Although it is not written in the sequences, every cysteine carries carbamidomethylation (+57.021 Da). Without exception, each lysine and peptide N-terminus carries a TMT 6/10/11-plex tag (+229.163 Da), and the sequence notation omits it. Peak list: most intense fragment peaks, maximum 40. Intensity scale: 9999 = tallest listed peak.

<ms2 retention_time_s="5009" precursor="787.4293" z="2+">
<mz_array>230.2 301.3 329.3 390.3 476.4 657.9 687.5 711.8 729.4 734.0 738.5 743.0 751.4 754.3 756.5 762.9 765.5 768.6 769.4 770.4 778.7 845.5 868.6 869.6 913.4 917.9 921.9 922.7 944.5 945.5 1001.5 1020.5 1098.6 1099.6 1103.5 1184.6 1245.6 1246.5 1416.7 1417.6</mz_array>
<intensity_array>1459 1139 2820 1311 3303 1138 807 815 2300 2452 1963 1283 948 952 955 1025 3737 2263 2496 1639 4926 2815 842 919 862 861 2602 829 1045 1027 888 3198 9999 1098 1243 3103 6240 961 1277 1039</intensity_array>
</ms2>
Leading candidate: VFPNSAPLEGGTR
Certainty: 99%
Modified residues: only the fixed ones; Elemental formula: C67[13C]4H113N18[15N]O21; Mass error: -1.4 ppm; Protein: Hepatocyte growth factor receptor (MET, P08581); Species: Homo sapiens; Observed mass: 1572.844 Da
Assignments:
301.3,a1
329.3,b1
390.3,y4
476.4,b2
687.5,b4
729.4,y7
756.5,b5-H2O
778.7,prec-H2O^2
845.5,b6
869.6,y9-H2O
1001.5,y10
1098.6,y11
1099.6,y11+i
1184.6,b9
1245.6,y12
1246.5,y12+i

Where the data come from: The origin of the sample is Homo sapiens. The peptides come from proteins digested with trypsin. Data were collected with CID fragmentation on Orbitrap Fusion Lumos. Fragments were measured at unit resolution, so match them within 0.5 m/z.